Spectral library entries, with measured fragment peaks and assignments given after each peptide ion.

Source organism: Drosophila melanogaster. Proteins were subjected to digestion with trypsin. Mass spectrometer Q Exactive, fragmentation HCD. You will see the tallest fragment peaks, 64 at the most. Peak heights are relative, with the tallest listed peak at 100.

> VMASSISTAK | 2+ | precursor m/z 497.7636
101.072 9
102.055 12
104.053 35 immonium M
110.097 14
120.081 38
129.102 38 y1-H2O
130.087 31 y1-NH3
133.043 22
136.076 59
147.113 48 y1
155.118 100
169.097 6
172.115 45
173.128 6
175.090 8
175.119 20
178.064 8
181.097 29
183.113 8
199.053 6
199.072 7
201.123 8 y2-NH3
203.121 68 a2
204.133 7
209.092 15
213.087 6
215.139 11
217.137 71
218.148 14 y2
223.107 8
228.098 11
231.118 15 b2
233.165 8
235.144 6
245.131 6
246.181 10
255.145 13
257.161 6
258.145 10
262.085 8
270.146 9
272.170 6
275.171 7
289.097 12
298.140 6
309.155 6
315.202 17
319.199 12 y3
341.181 6
353.183 6
359.192 9 internal-ASSI
406.230 22 y4
435.203 17
458.237 10
462.245 9
519.311 6 y5
606.345 6 y6
621.306 6
668.376 19
693.377 12 y7
732.339 6
750.349 10
751.356 11
764.416 26 y8
Confidence: 0.99

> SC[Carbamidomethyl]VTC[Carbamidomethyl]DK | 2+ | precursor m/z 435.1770
105.066 100
110.072 22
112.087 9
119.082 13
120.081 26
125.222 7
129.103 34 y1-H2O
130.087 19 y1-NH3
131.082 29
133.043 20 immonium C(cam)
136.076 27
142.334 8
143.082 17
147.113 29 y1
165.383 9
175.120 33
185.056 13
201.124 10
213.033 18
215.084 10
220.074 10 a2
227.359 22
232.113 16
232.140 15
248.069 18 b2
262.086 16
262.140 34 y2
276.064 14
303.765 14
422.171 44 y3
493.090 9
523.218 38 y4
622.289 19 y5
623.283 12
Confidence: 0.99

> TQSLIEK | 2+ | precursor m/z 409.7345
101.071 13 immonium Q
102.055 9 immonium E
104.053 18
119.082 100
129.102 68 y1-H2O
130.086 40 y1-NH3
130.104 4 y1-H2O+i
136.076 24
140.071 6
147.113 57 y1
157.134 5
165.055 13
167.082 6
172.115 31
173.129 34
175.119 6
178.050 10
182.081 10
187.108 7
195.076 28
198.087 6
199.181 7
201.123 47
212.103 7 b2-H2O
213.087 5 b2-NH3
215.139 9
216.098 5
217.137 34
226.119 8
227.175 4
230.114 25 b2
240.134 20
243.133 15
244.129 8
258.145 68 y2-H2O
261.156 16
266.150 4
276.155 48 y2
299.136 9 b3-H2O
311.171 8 internal-QSL-H2O
312.153 5
314.207 13 internal-SLI
316.150 7
317.146 5 b3
324.154 6
329.181 7 internal-QSL
342.188 8
352.150 12
370.695 6
374.241 5
389.239 30 y3
397.245 7
412.221 4 b4-H2O
425.239 5
446.273 4
502.324 8 y4
512.295 6
522.279 6
540.288 8
561.299 5
576.300 9
589.356 24 y5
611.363 14
700.391 11 y6-NH3
Confidence: 0.99

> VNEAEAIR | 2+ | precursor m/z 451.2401
102.056 20 immonium E
110.072 20
116.071 9
118.065 6
120.081 39
127.087 6
129.066 12
129.102 28
130.086 16
133.043 10
134.060 12
136.076 30
141.102 8
147.113 17
156.113 7
157.133 31
158.092 30 y1-NH3
159.077 6
161.071 23
167.081 7
169.097 15
175.119 100 y1
185.129 13
186.124 8 a2
190.098 8
195.076 9
197.092 15 b2-NH3
197.128 7
199.071 9
201.087 16
204.135 26
214.118 18 b2
216.098 7
226.083 8
226.918 12
231.097 14
241.081 10
244.093 8
271.176 15 y2-NH3
272.124 10 internal-AEA
274.156 9
274.187 34
288.203 9 y2
303.772 8
305.180 17
326.135 9 b3-NH3
342.126 7
342.212 7 y3-NH3
359.240 30 y3
389.250 20
403.230 19
406.230 12
488.284 28 y4
514.261 23
531.287 33
559.320 33 y5
566.260 7
605.322 12
644.370 17
688.363 25 y6
719.373 21
785.383 9 y7-NH3
790.399 17
802.407 24 y7
Confidence: 0.99

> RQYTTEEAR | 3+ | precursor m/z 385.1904
100.076 4
101.072 5 immonium Q
102.056 11 immonium E
107.050 10
110.072 23
112.087 19 immonium R-NH3
113.072 5
114.066 5
114.103 4
115.087 11
116.071 11
120.081 7
129.102 19
130.087 8
131.082 8
136.076 68 immonium Y
139.087 5
147.113 11
155.082 5
157.109 14 y1-H2O
158.092 18 y1-NH3
159.078 6
174.136 5
175.119 100 y1
182.130 4
183.150 11
185.093 8
202.087 5
202.109 7
211.145 7
213.089 4 internal-TE-H2O
224.129 6
226.474 7
229.130 9 y2-NH3
231.099 5 internal-TE
240.146 7
244.165 5
246.156 35 y2
247.108 5
255.148 7
257.173 9 a2
268.141 9 b2-NH3
272.172 6
285.167 41 b2
303.754 5
325.158 4
334.159 4
340.163 4
349.236 4
357.191 7 y3-H2O
367.250 4
368.234 12
375.199 19 y3
402.247 5
420.235 26 a3
448.232 17 b3
486.234 10 y4-H2O
504.240 19 y4
505.253 10
521.288 5
531.274 11 b4-H2O
605.290 13 y5
606.303 7
632.320 4 b5-H2O
Confidence: 0.99

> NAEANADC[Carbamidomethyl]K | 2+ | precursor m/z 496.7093
102.055 18 immonium E
113.071 21
115.050 7
124.040 3
129.102 28 y1-H2O
130.086 10 y1-NH3
133.043 13 immonium C(cam)
133.061 5
136.076 3
140.082 3
141.066 35
147.113 22 y1
155.082 8
158.093 79 a2
159.077 6 internal-AD-CO
169.061 26 b2-NH3
173.093 11 internal-AE-CO
179.049 4
183.077 8 internal-AE-H2O
186.088 54 b2
187.072 3 internal-AD
201.087 12 internal-AE
210.088 3
211.071 5
227.197 3
238.082 5
254.115 3
256.092 14
257.124 6 internal-ANA
263.066 3
271.123 3
272.105 3
276.065 6 internal-DC[Carbamidomethyl]
280.093 4
281.076 10
282.108 5
284.088 3
289.133 14 y2-H2O
290.115 13 y2-NH3
297.120 16 b3-H2O
298.100 9 b3-NH3
301.114 7 internal-NAD
303.771 3
307.143 100 y2
310.176 3
311.180 3
315.130 13 b3
341.148 3
347.102 4 internal-ADC[Carbamidomethyl]
355.124 4
368.156 7 b4-H2O
372.151 4 internal-ANAD
386.167 3 b4
404.159 4 y3-H2O
422.170 20 y3
475.197 6 y4-H2O
483.184 4 b5-NH3
493.208 16 y4
590.227 10 y5-NH3
607.249 15 y5
678.291 19 y6
789.315 5 y7-H2O
807.330 7 y7
888.360 5
Confidence: 0.99